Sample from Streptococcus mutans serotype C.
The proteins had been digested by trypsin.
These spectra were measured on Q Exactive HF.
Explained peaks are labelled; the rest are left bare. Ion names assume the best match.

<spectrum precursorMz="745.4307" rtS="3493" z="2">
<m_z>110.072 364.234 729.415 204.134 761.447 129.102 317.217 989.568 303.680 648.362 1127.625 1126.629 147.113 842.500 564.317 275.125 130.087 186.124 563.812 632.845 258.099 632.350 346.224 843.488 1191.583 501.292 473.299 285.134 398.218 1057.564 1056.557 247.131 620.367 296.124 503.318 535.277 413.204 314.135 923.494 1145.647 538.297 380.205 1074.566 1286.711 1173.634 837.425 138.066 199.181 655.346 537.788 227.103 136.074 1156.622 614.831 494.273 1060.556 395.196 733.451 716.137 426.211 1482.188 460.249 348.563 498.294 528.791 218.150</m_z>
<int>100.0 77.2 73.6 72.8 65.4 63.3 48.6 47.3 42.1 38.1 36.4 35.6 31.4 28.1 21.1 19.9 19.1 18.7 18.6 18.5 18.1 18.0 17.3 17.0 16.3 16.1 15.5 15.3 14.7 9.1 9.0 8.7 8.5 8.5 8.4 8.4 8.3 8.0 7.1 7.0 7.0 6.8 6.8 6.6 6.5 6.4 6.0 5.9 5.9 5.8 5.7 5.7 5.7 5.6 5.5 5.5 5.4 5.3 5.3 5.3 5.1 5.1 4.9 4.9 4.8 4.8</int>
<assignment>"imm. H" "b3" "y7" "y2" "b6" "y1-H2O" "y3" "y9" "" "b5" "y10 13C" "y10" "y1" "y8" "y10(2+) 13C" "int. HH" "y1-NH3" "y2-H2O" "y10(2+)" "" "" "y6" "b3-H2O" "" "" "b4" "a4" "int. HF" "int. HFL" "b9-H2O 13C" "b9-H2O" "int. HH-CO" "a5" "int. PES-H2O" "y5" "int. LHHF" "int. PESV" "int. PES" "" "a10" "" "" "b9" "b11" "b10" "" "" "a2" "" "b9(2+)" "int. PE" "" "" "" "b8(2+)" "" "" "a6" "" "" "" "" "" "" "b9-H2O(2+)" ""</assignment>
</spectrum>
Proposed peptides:
#1 LLHHFLPESVLGK	99%
PTMs: none | Formula: C71H112N18O17 | Theoretical neutral mass: 1488.8453 Da | Intensity explained: 83% | Bonds covered: 10 of 12 | Order not shown by the fragments: L1-H3